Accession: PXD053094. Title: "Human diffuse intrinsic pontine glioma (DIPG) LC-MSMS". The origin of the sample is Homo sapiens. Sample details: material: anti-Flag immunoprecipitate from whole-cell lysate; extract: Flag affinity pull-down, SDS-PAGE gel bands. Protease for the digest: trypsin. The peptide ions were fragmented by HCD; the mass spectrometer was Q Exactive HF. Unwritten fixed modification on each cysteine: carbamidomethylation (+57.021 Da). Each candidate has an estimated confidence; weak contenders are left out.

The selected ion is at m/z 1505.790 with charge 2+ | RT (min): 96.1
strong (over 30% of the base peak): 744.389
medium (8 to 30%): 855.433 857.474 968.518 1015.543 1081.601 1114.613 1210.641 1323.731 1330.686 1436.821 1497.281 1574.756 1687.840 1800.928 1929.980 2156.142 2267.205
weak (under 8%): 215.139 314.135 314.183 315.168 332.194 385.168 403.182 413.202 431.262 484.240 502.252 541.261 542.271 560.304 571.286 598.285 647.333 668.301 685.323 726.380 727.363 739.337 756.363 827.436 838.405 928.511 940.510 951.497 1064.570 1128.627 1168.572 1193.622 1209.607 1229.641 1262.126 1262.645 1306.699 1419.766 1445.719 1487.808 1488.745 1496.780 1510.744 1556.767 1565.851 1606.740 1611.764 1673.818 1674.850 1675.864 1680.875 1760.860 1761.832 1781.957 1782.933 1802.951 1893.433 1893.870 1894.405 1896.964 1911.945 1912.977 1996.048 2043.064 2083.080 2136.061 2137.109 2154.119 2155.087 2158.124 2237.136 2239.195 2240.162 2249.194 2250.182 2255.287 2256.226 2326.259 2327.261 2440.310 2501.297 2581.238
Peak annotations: y3 +QGK = 332.194 | y4 +V = 431.262 | y5 +E = 560.304 | y6 +S = 647.333 | y7 +P = 744.389 | y8 +I = 857.474 | y9 +A = 928.511 | y10 +S = 1015.543 | y11 +V = 1114.613 | y12 +D = 1229.641 | y13 +T = 1330.686 | y14 +D = 1445.719 | y15 +E = 1574.756 | y16 +L = 1687.840 | y17 +L = 1800.928 | y18 +E = 1929.980 | y19 +L = 2043.064 | y20 +L = 2156.142 | y22 +AV = 2326.259 | y23 +N = 2440.310 | b5 = 571.286 | b6 +N = 685.323 | b7 +A = 756.363 | b8 +V = 855.433 | b9 +L = 968.518 | b10 +L = 1081.601 | b11 +E = 1210.641 | b12 +L = 1323.731 | b13 +L = 1436.821 | b14 +E = 1565.851 | b15 +D = 1680.875 | b16 +T = 1781.957 | b17 +D = 1896.964 | b18 +V = 1996.048 | b19 +S = 2083.080 | b20 +A = 2154.119 | b21 +I = 2267.205 | y3-18 = 314.183 | y3-17 = 315.168 | y7-18 = 726.380 | y7-17 = 727.363 | y15-18 = 1556.767 | y17-18 = 1782.933 | y18-18 = 1911.945 | b6-17 = 668.301 | b7-17 = 739.337 | b8-17 = 838.405 | b9-17 = 951.497 | b10-17 = 1064.570 | b11-17 = 1193.622 | b12-17 = 1306.699 | b13-17 = 1419.766 | b20-18 = 2136.061 | b21-18 = 2249.194 | b21-17 = 2250.182 | a8 = 827.436 | a21 = 2239.195 | parent-18(2+) = 1496.780 | parent-17(2+) = 1497.281 | int PSE = 314.135 | int TDVS = 403.182 | int PSEV = 413.202 | int PSEVQ = 541.261 | int PSEVQG = 598.285 | y22 13C = 2327.261
Best candidate: KQENANAVLLELLEDTDVSAIPSEVQGK
Conf.: firm
Runners-up: -
Molecular formula: C129H216N34O48 | Calculated mass: 3009.5506 Da | Matched intensity: 85% | Protein's organism: Homo sapiens | Neutral mass: 3009.565 Da | Residues whose order the peaks leave open: K1-A5, Q26-K28